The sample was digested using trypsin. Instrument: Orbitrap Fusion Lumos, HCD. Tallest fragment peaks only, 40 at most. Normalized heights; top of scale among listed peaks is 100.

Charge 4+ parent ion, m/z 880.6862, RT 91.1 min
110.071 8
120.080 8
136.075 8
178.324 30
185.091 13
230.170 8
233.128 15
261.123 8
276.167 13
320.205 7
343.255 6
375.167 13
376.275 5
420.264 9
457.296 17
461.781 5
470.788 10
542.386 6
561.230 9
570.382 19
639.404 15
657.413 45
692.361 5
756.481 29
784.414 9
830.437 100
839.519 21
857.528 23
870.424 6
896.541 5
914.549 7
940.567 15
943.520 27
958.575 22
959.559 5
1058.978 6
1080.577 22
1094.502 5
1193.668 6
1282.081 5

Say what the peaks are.
276.167 y2 +TR
830.437 y7
943.520 y8 +L
1080.577 y9 +H
1193.668 y10 +L
870.424 y15^2
1058.978 y18^2 +DFD
1094.502 y19^2 +A
343.255 b1 +[TMT6plex]-L
457.296 b2 +N
570.382 b3 +L
657.413 b4 +S
756.481 b5 +V
857.528 b6 +T
958.575 b7 +T
639.404 b4-18
839.519 b6-18
940.567 b7-18
542.386 a3
233.128 internal PY-28
261.123 internal PY
375.167 internal PYN
561.230 internal PYNAD
110.071 imm. H
120.080 imm. F
136.075 imm. Y
230.170 cleaved tag

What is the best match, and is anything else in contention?
[TMT6plex]-LNLSVTTPYNADFDGDEMNLHLPQSLETR (0.99)

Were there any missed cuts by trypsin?
Count: 0.